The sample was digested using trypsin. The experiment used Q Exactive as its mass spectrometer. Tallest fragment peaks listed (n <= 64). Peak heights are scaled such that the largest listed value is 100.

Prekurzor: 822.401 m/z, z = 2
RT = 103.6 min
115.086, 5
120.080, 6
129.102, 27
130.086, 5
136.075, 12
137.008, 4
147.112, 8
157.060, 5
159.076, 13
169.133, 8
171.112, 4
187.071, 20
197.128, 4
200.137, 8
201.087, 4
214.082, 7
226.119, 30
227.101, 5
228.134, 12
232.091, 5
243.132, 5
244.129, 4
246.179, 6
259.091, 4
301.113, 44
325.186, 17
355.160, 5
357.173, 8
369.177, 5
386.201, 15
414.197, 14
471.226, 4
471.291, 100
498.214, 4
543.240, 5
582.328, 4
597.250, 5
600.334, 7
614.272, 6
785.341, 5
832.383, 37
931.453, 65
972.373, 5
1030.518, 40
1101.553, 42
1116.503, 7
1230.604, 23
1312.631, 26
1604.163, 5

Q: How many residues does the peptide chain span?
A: It has 15 residues.

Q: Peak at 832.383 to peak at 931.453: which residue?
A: It works out to 99.070, which fits valine (V) (residue mass 99.068).

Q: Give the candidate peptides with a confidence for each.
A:
  GENLEAVVCEEPQVK | near certain

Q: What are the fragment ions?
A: y4 = 471.291, y8 = 931.453, b3 = 301.113, y10 = 1101.553, y9 = 1030.518, y7 = 832.383, internal PQ = 226.119, y1-H2O = 129.102, y11 = 1230.604, b2 = 187.071, internal PQV = 325.186, a4 = 386.201, b4 = 414.197, a2 = 159.076, internal NL = 228.134, internal NL-CO = 200.137, y1 = 147.112, internal ENL = 357.173, y5 = 600.334, y2 = 246.179, b6 = 614.272, b6-NH3 = 597.250, internal EPQ = 355.160, y1-NH3 = 130.086, internal LE = 243.132, internal EP = 227.101, b5 = 543.240, internal AV = 171.112, internal EA = 201.087, internal EE = 259.091, y5-H2O = 582.328

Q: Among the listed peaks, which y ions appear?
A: y1, y2, y4, y5, y7, y8, y9, y10 and y11.

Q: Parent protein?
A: CD99 antigen-like protein 2 (CD99L2, F6TXJ6, Macaca mulatta), residues 234 to 248; it is shared, with other genes numbering 1.

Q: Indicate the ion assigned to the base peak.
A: m/z 471.291 is identified as y4, representing the last 4 residues (PQVK), charge 1+.